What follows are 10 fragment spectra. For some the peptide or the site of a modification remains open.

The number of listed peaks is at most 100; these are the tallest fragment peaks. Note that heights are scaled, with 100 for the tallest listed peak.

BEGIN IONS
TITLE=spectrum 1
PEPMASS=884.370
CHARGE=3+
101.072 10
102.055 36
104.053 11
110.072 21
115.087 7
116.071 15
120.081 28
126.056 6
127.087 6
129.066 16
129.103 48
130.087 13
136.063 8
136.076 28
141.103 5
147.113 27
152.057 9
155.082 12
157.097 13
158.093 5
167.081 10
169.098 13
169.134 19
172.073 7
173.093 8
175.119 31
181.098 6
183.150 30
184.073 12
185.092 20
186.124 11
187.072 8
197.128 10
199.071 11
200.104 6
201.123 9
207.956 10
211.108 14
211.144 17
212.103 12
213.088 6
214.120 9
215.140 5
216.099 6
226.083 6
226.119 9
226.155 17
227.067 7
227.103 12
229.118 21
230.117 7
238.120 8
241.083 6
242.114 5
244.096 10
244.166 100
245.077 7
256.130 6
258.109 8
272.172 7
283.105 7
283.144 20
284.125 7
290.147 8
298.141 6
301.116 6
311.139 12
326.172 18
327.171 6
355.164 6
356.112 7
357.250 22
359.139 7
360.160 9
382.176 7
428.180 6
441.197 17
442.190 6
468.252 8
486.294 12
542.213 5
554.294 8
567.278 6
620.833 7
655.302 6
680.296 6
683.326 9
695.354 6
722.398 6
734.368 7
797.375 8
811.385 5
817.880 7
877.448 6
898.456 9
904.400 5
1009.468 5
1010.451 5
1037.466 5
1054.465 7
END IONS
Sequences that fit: {"AGEPIDDLENVEEDEDS(ph)EVELPK": "high, 90%"}
Protein match: DUF4211 domain-containing protein (NCU00448, Q7RXZ6)
Precursor neutral mass: 2650.088 Da
Order not fixed by the main ion series: A1-G2, I5-L8, E9-N10, V11-V19
Assigned peaks:
- a2, 101.072
- immonium E, 102.055
- b2, 129.066
- y1-18, 129.103
- y1-17, 130.087
- y1, 147.113
- y2-18, 226.155
- a3, 230.117
- y2, 244.166
- b3, 258.109
- internal GEP, 284.125
- internal PID, 326.172
- b4, 355.164
- y3, 357.250
- internal PIDD, 441.197
- y4, 486.294
- b7-18, 680.296
- internal PIDDLE, 683.326
- b8, 811.385
- y8-98, 898.456
- b10, 1054.465

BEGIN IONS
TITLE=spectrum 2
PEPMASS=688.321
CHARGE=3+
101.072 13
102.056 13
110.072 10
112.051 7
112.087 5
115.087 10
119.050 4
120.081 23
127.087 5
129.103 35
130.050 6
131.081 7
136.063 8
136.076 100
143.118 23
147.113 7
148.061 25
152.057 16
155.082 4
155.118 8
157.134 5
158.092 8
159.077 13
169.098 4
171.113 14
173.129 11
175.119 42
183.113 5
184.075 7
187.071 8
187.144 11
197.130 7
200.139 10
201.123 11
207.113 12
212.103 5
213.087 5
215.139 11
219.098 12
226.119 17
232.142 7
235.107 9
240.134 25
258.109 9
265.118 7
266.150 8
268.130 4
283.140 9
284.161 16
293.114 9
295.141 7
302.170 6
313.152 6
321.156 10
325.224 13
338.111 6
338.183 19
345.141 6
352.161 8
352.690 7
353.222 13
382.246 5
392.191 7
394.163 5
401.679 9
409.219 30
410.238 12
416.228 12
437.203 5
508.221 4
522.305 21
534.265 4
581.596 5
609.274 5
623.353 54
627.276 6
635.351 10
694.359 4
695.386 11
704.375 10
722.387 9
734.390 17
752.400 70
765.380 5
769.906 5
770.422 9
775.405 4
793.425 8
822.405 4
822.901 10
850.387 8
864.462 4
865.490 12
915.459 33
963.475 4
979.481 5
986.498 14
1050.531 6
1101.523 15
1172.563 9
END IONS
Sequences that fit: {"AVS(ph)IGPQSAADAYETLAYR": "very high, 98%"}
Protein match: Sphingosine-1-phosphate phosphohydrolase (NCU03504, Q1K4N4)
Precursor neutral mass: 2061.941 Da
Order not fixed by the main ion series: A1-V2, I4-G5, P6-A9
Assigned peaks:
- immonium Q, 101.072
- immonium E, 102.056
- immonium R-17, 112.087
- internal GP-28, 127.087
- internal SA-28, 131.081
- immonium Y, 136.076
- a2, 143.118
- internal GP, 155.082
- y1-17, 158.092
- internal SA, 159.077
- b2, 171.113
- y1, 175.119
- internal AD, 187.071
- internal TL-28, 187.144
- internal TL-18, 197.130
- internal AY-28, 207.113
- internal TL, 215.139
- internal PQ, 226.119
- internal AY, 235.107
- b3-98, 240.134
- internal AAD, 258.109
- internal YE-28, 265.118
- internal GPQ, 283.140
- internal YE, 293.114
- internal PQS-18, 295.141
- internal PQS, 313.152
- y2-17, 321.156
- b3, 338.111
- y2, 338.183
- internal SAAD, 345.141
- b4-98, 353.222
- y3-17, 392.191
- internal YET, 394.163
- y3, 409.219
- b5-98, 410.238
- b5, 508.221
- y4, 522.305
- y5, 623.353
- b7-98, 635.351
- b8-98, 722.387
- y6-18, 734.390
- y6, 752.400
- b9-98, 793.425
- b10-98, 864.462
- y7, 915.459
- b11-98, 979.481
- y8, 986.498
- b12-98, 1050.531
- y9, 1101.523
- y10, 1172.563

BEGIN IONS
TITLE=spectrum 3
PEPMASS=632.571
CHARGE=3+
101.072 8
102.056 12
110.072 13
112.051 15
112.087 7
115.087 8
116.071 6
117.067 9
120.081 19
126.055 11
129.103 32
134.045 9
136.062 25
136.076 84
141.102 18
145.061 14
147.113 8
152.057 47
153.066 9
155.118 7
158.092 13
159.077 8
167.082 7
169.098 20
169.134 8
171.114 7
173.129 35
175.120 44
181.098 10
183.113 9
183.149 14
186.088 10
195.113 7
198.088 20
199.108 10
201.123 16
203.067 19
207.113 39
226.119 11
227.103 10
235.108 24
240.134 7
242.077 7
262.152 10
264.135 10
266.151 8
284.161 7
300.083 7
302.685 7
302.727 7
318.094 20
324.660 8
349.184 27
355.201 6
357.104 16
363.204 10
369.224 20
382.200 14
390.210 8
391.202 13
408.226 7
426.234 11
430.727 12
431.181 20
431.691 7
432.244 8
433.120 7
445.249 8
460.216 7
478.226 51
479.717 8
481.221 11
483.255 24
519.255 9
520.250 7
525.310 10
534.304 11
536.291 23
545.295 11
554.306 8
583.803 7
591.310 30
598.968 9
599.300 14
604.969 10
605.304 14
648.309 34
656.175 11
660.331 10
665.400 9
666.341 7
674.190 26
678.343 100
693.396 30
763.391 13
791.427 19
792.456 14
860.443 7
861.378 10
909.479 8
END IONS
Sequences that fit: {"APVSAGPLVAYGS(ph)DDDS(ph)D": "moderate, 75%", "APVSAGPLVAY(ph)GSDDDS(ph)D": "very low, 20%"}
Protein match: Pre-mRNA-splicing factor CWC2 (NCU01184, Q1K852)
Precursor neutral mass: 1894.691 Da
Assigned peaks, assuming the first:
- y1, 134.045
- immonium Y, 136.076
- a2, 141.102
- b2, 169.098
- y2-98, 203.067
- y3-98, 318.094
- b4, 355.201
- b5-18, 408.226
- b5, 426.234
- y4-98, 433.120
- b6, 483.255
- a8, 665.400
- b8, 693.396
- b9, 792.456

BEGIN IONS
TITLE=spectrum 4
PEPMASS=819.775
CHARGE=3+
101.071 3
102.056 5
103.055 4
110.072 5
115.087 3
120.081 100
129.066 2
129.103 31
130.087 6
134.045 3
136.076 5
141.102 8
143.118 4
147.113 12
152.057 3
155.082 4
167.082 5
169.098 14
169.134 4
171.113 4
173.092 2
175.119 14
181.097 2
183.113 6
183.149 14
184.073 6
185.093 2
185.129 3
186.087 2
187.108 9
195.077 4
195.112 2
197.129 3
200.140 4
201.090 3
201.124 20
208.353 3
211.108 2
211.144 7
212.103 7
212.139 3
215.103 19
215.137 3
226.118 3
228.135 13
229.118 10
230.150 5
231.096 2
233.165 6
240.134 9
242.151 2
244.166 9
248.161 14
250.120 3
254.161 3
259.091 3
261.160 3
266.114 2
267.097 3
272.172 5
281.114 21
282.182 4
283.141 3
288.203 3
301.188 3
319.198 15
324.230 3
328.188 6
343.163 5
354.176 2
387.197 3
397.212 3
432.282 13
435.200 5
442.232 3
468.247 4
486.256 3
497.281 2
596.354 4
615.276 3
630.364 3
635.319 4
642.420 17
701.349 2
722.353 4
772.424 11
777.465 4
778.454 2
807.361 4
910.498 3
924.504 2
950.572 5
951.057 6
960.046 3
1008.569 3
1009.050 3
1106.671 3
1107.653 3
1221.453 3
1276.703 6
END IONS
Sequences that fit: {"VDINPAALSRPSVNIST(ph)PILATK": "low, 45%", "VDINPAALSRPSVNIS(ph)TPILATK": "very low, 35%", "VDINPAALSRPS(ph)VNISTPILATK": "very low, 5%", "something else": "very low, 15%"}
Protein match: Transcriptional co-activator (NCU04320, Q7S7L0)
Precursor neutral mass: 2456.303 Da
Assigned peaks, assuming the first:
- y1-18, 129.103
- y1-17, 130.087
- y1, 147.113
- a2, 187.108
- b2, 215.103
- y2-18, 230.150
- y2, 248.161
- y3-18, 301.188
- y3, 319.198
- b3, 328.188
- y4, 432.282
- b4, 442.232
- y6, 642.420
- y17^2, 924.504

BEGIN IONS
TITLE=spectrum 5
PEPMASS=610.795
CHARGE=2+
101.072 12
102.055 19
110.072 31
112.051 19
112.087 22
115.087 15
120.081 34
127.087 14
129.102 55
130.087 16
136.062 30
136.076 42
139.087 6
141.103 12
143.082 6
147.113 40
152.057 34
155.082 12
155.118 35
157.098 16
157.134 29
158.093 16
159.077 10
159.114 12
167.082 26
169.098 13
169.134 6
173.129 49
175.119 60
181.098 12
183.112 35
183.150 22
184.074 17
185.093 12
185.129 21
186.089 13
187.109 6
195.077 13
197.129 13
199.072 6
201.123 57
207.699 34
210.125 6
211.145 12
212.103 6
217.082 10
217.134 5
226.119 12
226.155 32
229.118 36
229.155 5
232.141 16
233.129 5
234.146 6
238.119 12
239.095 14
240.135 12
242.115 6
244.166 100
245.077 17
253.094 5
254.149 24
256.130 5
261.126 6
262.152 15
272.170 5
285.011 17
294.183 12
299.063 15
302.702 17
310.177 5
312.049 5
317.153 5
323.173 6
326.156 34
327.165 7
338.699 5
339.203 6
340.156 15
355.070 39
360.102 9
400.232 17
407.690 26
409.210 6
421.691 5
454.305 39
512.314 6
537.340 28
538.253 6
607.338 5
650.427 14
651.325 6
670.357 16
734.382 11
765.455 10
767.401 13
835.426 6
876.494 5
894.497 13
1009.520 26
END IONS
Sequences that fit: {"IDEDIT(ph)PLPK": "very high, 99%"}
Protein match: Microtubule associated protein (NCU02411, Q7S473)
Precursor neutral mass: 1219.575 Da
Order not fixed by the main ion series: I1-D2, E3-T6, P7-L8
Assigned peaks:
- immonium E, 102.055
- y1-18, 129.102
- y1-17, 130.087
- y1, 147.113
- a2, 201.123
- y2-18, 226.155
- b2, 229.118
- y2, 244.166
- b3-18, 340.156
- internal DED, 360.102
- y4, 454.305
- y5-98, 537.340
- y6-98, 650.427
- y7-98, 765.455
- y8-98, 894.497
- y9-98, 1009.520

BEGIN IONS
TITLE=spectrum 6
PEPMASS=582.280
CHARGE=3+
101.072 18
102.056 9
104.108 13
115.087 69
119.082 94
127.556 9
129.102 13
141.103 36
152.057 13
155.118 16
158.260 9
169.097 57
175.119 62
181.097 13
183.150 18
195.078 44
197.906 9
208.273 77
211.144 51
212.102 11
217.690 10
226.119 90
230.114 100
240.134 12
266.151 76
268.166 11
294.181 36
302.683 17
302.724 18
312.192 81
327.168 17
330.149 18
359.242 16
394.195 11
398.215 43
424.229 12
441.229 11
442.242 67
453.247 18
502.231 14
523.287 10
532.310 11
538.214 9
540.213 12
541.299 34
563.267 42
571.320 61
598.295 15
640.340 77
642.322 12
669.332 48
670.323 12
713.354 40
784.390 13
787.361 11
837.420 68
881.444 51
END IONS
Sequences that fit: {"TQPLTPQPAAAEPTS(ph)R": "low, 50%", "TQPLTPQPAAAEPT(ph)SR": "low, 45%"}
Protein match: CAP-Gly domain-containing protein (NCU07400, Q7S1L4)
Precursor neutral mass: 1743.818 Da
Assigned peaks, assuming the first:
- immonium Q, 101.072
- immonium E, 102.056
- y1, 175.119
- b2-18, 212.102
- b2, 230.114
- internal PAA, 240.134
- internal PLT-18, 294.181
- internal PLT, 312.192
- b3, 327.168
- y9-98^2, 441.229
- y4-98, 442.242
- b5-18, 523.287
- y4, 540.213
- b5, 541.299
- y6-98, 642.322
- y7-98, 713.354
- y8-98, 784.390
- y9-98, 881.444

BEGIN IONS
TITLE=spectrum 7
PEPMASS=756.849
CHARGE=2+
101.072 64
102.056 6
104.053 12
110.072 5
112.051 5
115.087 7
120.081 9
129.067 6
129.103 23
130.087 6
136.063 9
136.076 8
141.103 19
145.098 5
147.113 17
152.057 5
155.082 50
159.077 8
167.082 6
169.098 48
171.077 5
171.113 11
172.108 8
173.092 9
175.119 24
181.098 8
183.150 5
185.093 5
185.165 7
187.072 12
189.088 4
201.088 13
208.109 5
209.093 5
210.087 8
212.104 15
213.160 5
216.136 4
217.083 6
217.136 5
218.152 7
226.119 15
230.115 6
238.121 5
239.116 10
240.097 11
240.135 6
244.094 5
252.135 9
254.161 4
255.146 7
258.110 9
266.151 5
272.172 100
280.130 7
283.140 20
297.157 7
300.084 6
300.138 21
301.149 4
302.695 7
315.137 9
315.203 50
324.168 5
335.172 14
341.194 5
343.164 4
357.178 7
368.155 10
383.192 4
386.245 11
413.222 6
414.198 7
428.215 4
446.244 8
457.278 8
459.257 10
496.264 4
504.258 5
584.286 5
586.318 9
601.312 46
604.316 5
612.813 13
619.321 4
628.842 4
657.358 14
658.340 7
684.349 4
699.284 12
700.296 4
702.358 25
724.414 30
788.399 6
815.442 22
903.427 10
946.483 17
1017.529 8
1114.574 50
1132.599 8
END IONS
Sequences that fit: {"ATQPAMLTPYS(ph)PR": "very high, 99%"}
Protein match: C2H2-type domain-containing protein (NCU06487, Q7RYI7)
Precursor neutral mass: 1511.683 Da
Order not fixed by the main ion series: A1-T2, P4-T8, P9-S11
Assigned peaks:
- immonium Q, 101.072
- immonium M, 104.053
- immonium Y, 136.076
- a2, 145.098
- b2-18, 155.082
- b2, 173.092
- y1, 175.119
- y2-18, 254.161
- y2-17, 255.146
- y2, 272.172
- b3-18, 283.140
- internal QPA, 297.157
- internal PAM, 300.138
- b3, 301.149
- y3-98, 341.194
- internal PAML, 413.222
- y4-98, 504.258
- y5-98, 601.312
- y5, 699.284
- y6-98, 702.358
- y7-98, 815.442
- y8-98, 946.483
- y10-98, 1114.574

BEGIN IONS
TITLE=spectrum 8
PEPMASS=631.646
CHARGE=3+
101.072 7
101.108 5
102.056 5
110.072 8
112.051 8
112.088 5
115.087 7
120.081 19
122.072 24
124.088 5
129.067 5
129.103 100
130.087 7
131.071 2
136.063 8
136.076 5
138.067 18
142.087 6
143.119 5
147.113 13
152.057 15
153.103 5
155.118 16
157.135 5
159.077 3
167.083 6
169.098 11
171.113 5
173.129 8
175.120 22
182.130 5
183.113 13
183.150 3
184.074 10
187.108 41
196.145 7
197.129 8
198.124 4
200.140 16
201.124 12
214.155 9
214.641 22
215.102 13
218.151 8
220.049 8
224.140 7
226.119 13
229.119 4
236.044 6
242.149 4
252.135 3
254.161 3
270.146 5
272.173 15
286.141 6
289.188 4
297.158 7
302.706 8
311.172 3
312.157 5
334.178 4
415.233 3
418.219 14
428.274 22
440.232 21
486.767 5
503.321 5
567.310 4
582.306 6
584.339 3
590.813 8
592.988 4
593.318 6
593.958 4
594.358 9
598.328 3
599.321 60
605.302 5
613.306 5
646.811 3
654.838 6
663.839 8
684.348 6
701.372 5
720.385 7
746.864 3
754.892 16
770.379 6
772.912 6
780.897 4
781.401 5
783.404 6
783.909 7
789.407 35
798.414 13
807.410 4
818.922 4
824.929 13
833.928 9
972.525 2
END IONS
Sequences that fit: {"KASS(ph)LEPQASLASDRPR": "moderate, 80%", "KAS(ph)SLEPQASLASDRPR": "very low, 15%"}
Protein match: PHD-type domain-containing protein (NCU00070, Q7RX80)
Precursor neutral mass: 1891.916 Da
Assigned peaks, assuming the first:
- immonium Q, 101.072
- a1, 101.108
- immonium E, 102.056
- immonium R-17, 112.088
- y1, 175.120
- b2-18, 182.130
- b2-17, 183.113
- b2, 200.140
- y3^2, 214.641
- y2-18, 254.161
- b3-17, 270.146
- y2, 272.173
- internal PQA, 297.158
- y3, 428.274
- y9^2, 486.767
- y11-17^2, 590.813
- y11^2, 599.321
- y5-17, 613.306
- y12-18^2, 654.838
- y12^2, 663.839
- y6-17, 684.348
- y6, 701.372
- y13^2, 720.385
- y14-98^2, 754.892
- y15-98^2, 798.414
- y16-98^2, 833.928
- y9, 972.525

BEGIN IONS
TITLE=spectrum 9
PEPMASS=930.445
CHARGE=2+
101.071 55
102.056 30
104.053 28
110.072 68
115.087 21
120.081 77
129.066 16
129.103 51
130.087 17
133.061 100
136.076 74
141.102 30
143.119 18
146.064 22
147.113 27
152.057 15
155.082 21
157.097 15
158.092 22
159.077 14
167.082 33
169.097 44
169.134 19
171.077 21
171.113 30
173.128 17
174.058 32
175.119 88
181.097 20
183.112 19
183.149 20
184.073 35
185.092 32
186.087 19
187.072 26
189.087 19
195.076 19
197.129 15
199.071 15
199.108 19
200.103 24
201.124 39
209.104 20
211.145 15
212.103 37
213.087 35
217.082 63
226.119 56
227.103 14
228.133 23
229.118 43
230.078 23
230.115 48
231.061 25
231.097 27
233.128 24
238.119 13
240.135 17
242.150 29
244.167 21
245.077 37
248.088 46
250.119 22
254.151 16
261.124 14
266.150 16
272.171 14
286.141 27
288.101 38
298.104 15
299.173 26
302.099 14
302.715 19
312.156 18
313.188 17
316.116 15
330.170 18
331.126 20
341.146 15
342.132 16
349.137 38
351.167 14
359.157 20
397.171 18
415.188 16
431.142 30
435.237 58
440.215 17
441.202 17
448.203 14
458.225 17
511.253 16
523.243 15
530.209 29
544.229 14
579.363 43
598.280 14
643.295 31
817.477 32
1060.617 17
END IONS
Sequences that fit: {"IDEGEVLQAVQTEVTDN": "very high, 99%"}
Protein match: HAD superfamily hydrolase (NCU08666, Q7S8W9)
Precursor neutral mass: 1858.875 Da
Order not fixed by the main ion series: I1-D2, E3-G4, L7-E13
Assigned peaks:
- immonium Q, 101.071
- immonium E, 102.056
- y1, 133.061
- a2, 201.124
- b2, 229.118
- y2-18, 230.078
- y2-17, 231.061
- y2, 248.088
- a3, 330.170
- y3-18, 331.126
- y3, 349.137
- b4-18, 397.171
- b4, 415.188
- y4, 448.203
- b5, 544.229
- b6, 643.295

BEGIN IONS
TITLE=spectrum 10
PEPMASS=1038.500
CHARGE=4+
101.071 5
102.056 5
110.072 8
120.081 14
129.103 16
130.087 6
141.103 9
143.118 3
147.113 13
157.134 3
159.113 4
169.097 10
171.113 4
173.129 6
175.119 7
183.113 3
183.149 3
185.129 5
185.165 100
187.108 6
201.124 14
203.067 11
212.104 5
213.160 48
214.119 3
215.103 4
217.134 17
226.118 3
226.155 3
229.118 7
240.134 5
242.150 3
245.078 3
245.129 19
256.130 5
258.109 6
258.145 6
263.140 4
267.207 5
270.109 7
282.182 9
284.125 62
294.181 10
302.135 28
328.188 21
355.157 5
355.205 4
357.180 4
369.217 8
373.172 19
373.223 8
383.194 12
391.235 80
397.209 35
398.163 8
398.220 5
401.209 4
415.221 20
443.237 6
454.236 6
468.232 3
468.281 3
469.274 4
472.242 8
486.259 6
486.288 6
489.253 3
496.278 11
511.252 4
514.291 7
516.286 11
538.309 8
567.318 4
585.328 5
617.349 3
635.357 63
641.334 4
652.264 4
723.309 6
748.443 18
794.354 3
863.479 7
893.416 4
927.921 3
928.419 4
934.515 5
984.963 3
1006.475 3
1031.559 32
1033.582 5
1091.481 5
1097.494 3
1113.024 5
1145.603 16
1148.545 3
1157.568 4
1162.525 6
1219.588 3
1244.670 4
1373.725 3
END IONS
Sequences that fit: {"IVDSVAPGDSASHAGIES(ph)PSHSQLGGIQEVNPADIPFPFK": "low, 55%", "IVDSVAPGDSASHAGIESPS(ph)HSQLGGIQEVNPADIPFPFK": "very low, 10%", "IVDSVAPGDS(ph)ASHAGIESPSHSQLGGIQEVNPADIPFPFK": "very low, 10%", "IVDSVAPGDSASHAGIESPSHS(ph)QLGGIQEVNPADIPFPFK": "very low, 5%", "something else": "very low, 20%"}
Precursor neutral mass: 4149.971 Da
Assigned peaks, assuming the first:
- immonium Q, 101.071
- immonium E, 102.056
- immonium H, 110.072
- immonium F, 120.081
- y1-18, 129.103
- y1-17, 130.087
- internal AP-28, 141.103
- internal VA-28, 143.118
- y1, 147.113
- internal SV-28, 159.113
- internal AP, 169.097
- internal VA, 171.113
- a2, 185.165
- internal SV, 187.108
- internal EV-28, 201.124
- internal DS, 203.067
- internal NP, 212.104
- b2, 213.160
- internal VN, 214.119
- internal VD, 215.103
- internal PF-28, 217.134
- internal APG, 226.118
- internal EV, 229.118
- internal SVA-18, 240.134
- internal QL, 242.150
- internal PF, 245.129
- internal QE, 258.109
- internal SVA, 258.145
- internal PGD, 270.109
- internal PAD, 284.125
- y2, 294.181
- internal VDS, 302.135
- b3, 328.188
- internal QEV, 357.180
- internal DSVA, 373.172
- y3-18, 373.223
- y3, 391.235
- b4-18, 397.209
- b4, 415.221
- internal PFPF, 489.253
- b5-18, 496.278
- b5, 514.291
- y9^2, 516.286
- y4, 538.309
- b6-18, 567.318
- b6, 585.328
- y5, 635.357
- internal PADIPF, 641.334
- y6, 748.443
- y7, 863.479
- y8, 934.515
- y9, 1031.559
- b22^2, 1091.481
- y10, 1145.603
- y11, 1244.670
- y12, 1373.725

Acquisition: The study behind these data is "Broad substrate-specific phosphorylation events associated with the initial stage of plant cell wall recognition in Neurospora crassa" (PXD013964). This one is from Neurospora crassa. The proteins were cleaved with trypsin. Data acquired on Q Exactive.